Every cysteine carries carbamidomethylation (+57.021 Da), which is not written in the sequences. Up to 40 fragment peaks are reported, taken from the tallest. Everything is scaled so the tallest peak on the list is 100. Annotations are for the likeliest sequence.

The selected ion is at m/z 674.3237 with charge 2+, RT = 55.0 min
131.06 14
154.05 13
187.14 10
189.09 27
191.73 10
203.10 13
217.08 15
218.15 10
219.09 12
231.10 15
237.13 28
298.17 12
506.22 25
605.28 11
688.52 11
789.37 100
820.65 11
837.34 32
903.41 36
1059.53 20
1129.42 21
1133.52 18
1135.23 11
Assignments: 506.22 y4, 605.28 y5, 789.37 y7, 903.41 y8, 298.17 b3-H2O, 187.14 a2, 203.10 int. TT, 231.10 int. TE
Peptide matches:
1. ITTENPSVGNCR (0.90)
Molecular formula: C53H90N18O21S
Theoretical neutral mass: 1346.6249 Da
Explained intensity: 47%
Bond coverage: 4 of 11
Protein: X8 domain-containing protein (LOC112275017, A9T438)
Taxon: Physcomitrium patens
Stretches of unproven order: I1-E4, P6-S7, G9-R12

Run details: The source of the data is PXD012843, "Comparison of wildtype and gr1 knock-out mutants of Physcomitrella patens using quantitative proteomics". Sample origin: Physcomitrium patens. Proteins were digested with trypsin. Spectra were recorded on Q Exactive using HCD fragmentation.